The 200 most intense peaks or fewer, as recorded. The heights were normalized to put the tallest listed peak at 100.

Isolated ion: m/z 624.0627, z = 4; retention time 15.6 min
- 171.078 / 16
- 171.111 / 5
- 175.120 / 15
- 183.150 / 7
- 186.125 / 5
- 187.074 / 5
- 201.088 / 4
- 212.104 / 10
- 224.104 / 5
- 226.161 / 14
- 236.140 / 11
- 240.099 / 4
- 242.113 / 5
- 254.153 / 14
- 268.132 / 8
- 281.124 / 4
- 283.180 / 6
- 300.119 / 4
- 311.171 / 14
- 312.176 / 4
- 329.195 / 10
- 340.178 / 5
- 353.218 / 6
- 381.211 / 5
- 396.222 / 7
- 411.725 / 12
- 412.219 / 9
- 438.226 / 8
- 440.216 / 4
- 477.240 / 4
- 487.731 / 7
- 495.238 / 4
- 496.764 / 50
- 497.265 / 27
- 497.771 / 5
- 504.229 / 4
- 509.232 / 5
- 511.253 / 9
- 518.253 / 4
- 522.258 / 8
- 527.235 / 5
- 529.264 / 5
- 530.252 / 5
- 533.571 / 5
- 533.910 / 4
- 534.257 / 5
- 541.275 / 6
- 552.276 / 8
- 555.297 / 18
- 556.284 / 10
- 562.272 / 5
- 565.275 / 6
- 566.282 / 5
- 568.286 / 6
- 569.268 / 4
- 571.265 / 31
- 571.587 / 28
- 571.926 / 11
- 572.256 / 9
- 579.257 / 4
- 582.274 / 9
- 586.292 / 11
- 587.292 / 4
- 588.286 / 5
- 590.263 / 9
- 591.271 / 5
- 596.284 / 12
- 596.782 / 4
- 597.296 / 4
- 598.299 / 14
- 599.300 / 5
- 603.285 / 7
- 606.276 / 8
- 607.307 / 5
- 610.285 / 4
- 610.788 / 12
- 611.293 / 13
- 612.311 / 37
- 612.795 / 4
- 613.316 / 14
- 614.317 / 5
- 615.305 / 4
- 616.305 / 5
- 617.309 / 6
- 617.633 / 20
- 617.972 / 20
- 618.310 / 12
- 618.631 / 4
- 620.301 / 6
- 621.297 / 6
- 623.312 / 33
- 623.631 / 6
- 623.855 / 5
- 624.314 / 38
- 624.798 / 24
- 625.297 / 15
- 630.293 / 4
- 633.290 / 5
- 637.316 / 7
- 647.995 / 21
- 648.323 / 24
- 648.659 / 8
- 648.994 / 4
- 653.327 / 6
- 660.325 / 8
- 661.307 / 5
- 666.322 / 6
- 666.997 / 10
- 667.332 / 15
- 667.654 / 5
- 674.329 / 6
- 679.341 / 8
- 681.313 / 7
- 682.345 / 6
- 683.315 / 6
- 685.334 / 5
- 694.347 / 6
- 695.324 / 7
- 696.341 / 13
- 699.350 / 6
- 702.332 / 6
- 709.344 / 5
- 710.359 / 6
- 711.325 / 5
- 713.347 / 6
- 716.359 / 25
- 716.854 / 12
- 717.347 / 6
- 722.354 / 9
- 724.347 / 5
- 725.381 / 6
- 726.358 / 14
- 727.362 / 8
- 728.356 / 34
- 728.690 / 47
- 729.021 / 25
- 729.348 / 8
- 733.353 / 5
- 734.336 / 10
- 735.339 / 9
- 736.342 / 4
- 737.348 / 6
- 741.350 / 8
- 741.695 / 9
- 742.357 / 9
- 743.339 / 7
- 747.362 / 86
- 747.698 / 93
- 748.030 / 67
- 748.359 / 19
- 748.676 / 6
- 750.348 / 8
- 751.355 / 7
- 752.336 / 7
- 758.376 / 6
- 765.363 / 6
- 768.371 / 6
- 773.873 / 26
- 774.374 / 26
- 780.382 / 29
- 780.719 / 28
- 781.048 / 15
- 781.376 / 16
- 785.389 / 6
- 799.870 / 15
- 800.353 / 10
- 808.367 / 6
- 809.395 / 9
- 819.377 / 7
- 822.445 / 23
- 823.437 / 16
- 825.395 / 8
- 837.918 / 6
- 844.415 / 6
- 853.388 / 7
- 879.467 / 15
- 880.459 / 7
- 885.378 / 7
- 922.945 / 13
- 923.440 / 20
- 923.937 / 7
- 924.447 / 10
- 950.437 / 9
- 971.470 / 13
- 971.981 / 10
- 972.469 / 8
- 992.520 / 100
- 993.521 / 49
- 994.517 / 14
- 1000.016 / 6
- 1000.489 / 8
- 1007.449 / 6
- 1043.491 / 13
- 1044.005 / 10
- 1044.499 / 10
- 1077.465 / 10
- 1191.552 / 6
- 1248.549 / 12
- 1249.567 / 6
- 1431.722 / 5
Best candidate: GPVGPSGPP(ox)GKDGTSGHP(ox)GPIGP(ox)P(ox)GPR
Certainty: about even
Close rivals: GPVGPSGPP(ox)GKDGTSGHP(ox)GPIGPP(ox)GP(ox)R - less likely
Peak labels (top candidate): 171.08 int. P(ox)G, 175.12 y1, 186.13 int. GK, 224.10 int. GPS-H2O, 236.14 b3-H2O, 242.11 int. GPS, 254.15 b3, 268.13 int. GPP(ox), 311.17 b4, 312.18 b4 13C, 329.20 y3, 381.21 int. P(ox)GPI, 396.22 int. PP(ox)GK, 411.73 y8^2+, 477.24 b6-H2O, 496.76 y10^2+, 497.27 y10^2+ 13C, 497.77 y10^2+ 13C2, 511.25 int. PP(ox)GKD, 552.28 b7, 555.30 y5, 610.79 b14^2+, 611.29 b14^2+ 13C, 612.31 y6, 613.32 y6 13C, 614.32 y6 13C2, 637.32 y13^2+, 648.00 y20^3+, 648.32 y20^3+ 13C, 648.66 y20^3+ 13C2, 648.99 y20^3+ 13C3, 667.00 y21^3+, 667.33 y21^3+ 13C, 679.34 y14-NH3^2+, 716.36 y15^2+, 716.85 y15^2+ 13C, 722.35 b24^3+, 725.38 y7, 728.36 y23^3+, 728.69 y23^3+ 13C, 729.02 y23^3+ 13C2, 741.35 b25^3+, 742.36 b17-H2O^2+, 747.36 y24^3+, 747.70 y24^3+ 13C, 748.03 y24^3+ 13C2, 748.36 y24^3+ 13C3, 765.36 y16-NH3^2+, 773.87 y16^2+, 774.37 y16^2+ 13C, 780.38 y25^3+, 780.72 y25^3+ 13C, 781.05 y25^3+ 13C2, 781.38 y25^3+ 13C3, 822.45 y8, 837.92 y17^2+, 879.47 y9, 922.95 y19^2+, 923.44 y19^2+ 13C, 923.94 y19^2+ 13C2, 924.45 y19^2+ 13C3, 971.47 y20^2+, 992.52 y10, 993.52 y10 13C, 994.52 y10 13C2, 1043.49 y22^2+, 1431.72 y15

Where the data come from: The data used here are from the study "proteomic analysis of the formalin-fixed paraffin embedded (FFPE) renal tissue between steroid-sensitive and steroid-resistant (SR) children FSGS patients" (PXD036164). Species: Homo sapiens. Conditions of this sample: material: kidney biopsy, formalin-fixed paraffin-embedded; clinical group: focal segmental glomerulosclerosis (children). Cleaved with trypsin. Which instrument and fragmentation? Q Exactive HF and HCD.